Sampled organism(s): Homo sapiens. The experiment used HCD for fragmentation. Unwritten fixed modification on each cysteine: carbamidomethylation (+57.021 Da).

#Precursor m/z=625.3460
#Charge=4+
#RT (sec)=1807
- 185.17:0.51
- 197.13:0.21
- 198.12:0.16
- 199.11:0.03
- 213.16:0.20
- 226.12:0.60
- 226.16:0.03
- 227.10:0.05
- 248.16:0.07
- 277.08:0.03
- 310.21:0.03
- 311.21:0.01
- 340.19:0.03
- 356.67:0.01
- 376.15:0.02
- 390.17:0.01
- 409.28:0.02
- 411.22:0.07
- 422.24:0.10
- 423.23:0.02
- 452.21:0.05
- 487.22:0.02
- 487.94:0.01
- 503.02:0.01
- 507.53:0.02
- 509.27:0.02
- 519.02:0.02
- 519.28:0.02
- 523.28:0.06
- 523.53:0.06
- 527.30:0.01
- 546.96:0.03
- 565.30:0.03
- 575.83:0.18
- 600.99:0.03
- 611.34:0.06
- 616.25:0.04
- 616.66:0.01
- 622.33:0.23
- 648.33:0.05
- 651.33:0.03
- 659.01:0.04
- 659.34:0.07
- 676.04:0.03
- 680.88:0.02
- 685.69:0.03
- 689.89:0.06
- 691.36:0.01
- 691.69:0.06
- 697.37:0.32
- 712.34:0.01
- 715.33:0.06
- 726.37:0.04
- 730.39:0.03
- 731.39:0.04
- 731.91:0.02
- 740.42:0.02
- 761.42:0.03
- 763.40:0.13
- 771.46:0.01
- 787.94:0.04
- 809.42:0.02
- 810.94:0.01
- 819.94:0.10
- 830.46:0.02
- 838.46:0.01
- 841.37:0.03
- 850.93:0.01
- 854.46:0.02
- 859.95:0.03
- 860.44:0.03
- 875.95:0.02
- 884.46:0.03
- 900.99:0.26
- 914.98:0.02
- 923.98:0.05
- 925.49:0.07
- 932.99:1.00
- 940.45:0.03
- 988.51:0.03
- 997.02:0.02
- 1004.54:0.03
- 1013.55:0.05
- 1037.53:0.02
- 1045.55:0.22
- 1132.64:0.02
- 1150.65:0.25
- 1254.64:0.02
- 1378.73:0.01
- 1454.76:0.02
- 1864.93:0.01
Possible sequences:
#1 VLPVPQPEIM[+15.9949]EVPKAKDTVYTK	99%
Mods: oxidation on M10; Monoisotopic mass: 2497.3502 Da; Matched intensity: 85%; Backbone bonds with an ion: 17 of 21; Protein: Beta-casein (CSN2, P05814); Taxon: Homo sapiens; Neutral mass: 2497.355 Da; Stretches of unproven order: V1-L2, E11-V12, T18-V19, T21-K22
Fragment matches: a2 at 185.17; PV internal at 197.13; PQ-28 internal at 198.12; PE-28 internal at 199.11; b2 at 213.16; PQ internal at 226.12; PK internal at 226.16; PE internal at 227.10; y2 at 248.16; M[+15.9949]E internal at 277.08; b3 at 310.21; PEI internal at 340.19; M[+15.9949]EV internal at 376.15; EIM[+15.9949] internal at 390.17; b4 at 409.28; y3 at 411.22; PVPQ internal at 422.24; PQPE internal at 452.21; PEIM[+15.9949] internal at 487.22; y13^3+ at 509.27; y9^2+ at 527.30; y14^3+ at 546.96; PQPEI internal at 565.30; y10^2+ at 575.83; y5 at 611.34; y16^3+ at 622.33; PVPQPE internal at 648.33; y12-18^2+ at 680.88; y12^2+ at 689.89; y18^3+ at 697.37; PQPEIM[+15.9949] internal at 712.34; PEIM[+15.9949]EV internal at 715.33; y6 at 726.37; y19^3+ at 730.39; y13^2+ at 763.40; y14-64^2+ at 787.94; y14-18^2+ at 810.94; y14^2+ at 819.94; y7 at 854.46; y15-17^2+ at 875.95; y15^2+ at 884.46; y16-64^2+ at 900.99; y16-18^2+ at 923.98; y8 at 925.49; y16^2+ at 932.99; y17-17^2+ at 988.51; y17^2+ at 997.02; y18-64^2+ at 1013.55; y18^2+ at 1045.55; y10-18 at 1132.64; y10 at 1150.65